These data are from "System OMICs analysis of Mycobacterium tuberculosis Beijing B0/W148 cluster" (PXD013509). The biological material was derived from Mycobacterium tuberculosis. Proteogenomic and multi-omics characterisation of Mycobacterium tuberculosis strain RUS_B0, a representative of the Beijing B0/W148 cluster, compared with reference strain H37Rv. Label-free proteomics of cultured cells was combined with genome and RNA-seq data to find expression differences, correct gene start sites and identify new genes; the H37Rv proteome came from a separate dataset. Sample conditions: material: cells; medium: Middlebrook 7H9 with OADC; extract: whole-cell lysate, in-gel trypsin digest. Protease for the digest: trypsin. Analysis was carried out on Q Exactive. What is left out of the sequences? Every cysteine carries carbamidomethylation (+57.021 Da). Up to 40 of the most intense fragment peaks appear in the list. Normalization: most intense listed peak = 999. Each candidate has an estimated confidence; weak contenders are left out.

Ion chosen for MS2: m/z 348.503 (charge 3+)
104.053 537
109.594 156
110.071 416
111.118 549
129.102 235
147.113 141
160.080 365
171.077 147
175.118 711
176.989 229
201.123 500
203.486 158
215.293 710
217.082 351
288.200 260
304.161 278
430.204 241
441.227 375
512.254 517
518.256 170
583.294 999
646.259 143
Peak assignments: 175.12 is y1 +R; 304.16 is y2 +E; 441.23 is y3 +H; 512.25 is y4 +A; 583.29 is y5 +A; 217.08 is int TD; 104.05 is imm M; 110.07 is imm H
Suggested sequence: MTDLAAHER [0.99]
Mods: none
Formula: C42H70N14O15S
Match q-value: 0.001
Neutral mass: 1042.487 Da
Residues whose order the peaks leave open: M1-L4